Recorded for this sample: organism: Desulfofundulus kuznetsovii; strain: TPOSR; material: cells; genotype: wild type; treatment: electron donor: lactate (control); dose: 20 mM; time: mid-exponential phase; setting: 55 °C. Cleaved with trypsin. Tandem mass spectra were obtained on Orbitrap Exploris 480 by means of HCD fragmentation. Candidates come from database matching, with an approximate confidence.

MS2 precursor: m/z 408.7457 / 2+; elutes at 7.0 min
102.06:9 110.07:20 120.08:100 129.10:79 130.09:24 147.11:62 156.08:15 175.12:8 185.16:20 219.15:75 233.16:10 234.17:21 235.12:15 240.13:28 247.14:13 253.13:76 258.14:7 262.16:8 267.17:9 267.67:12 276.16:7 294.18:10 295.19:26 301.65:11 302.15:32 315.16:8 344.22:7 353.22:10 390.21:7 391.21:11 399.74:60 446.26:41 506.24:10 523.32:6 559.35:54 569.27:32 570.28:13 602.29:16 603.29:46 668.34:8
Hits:
1. KELGIEK (more likely than not)
2. EKLGIEK (less likely)
Measured neutral mass: 815.477 Da
Fragment assignments for the leading candidate:
102.06 9 immonium E
110.07 20 n/a
120.08 100 n/a
129.10 79 y(1)-H2O
130.09 24 y(1)-NH3
147.11 62 y(1)
156.08 15 n/a
175.12 8 n/a
185.16 20 n/a
219.15 75 n/a
233.16 10 n/a
234.17 21 n/a
235.12 15 n/a
240.13 28 b(2)-H2O
247.14 13 n/a
253.13 76 n/a
258.14 7 b(2)
262.16 8 b(5)-H2O^2
267.17 9 n/a
267.67 12 n/a
276.16 7 y(2)
294.18 10 n/a
295.19 26 n/a
301.65 11 n/a
302.15 32 n/a
315.16 8 n/a
344.22 7 n/a
353.22 10 b(3)-H2O
390.21 7 n/a
391.21 11 n/a
399.74 60 precursor-H2O^2
446.26 41 y(4)
506.24 10 n/a
523.32 6 b(5)-H2O
559.35 54 y(5)
569.27 32 n/a
570.28 13 n/a
602.29 16 n/a
603.29 46 n/a
668.34 8 n/a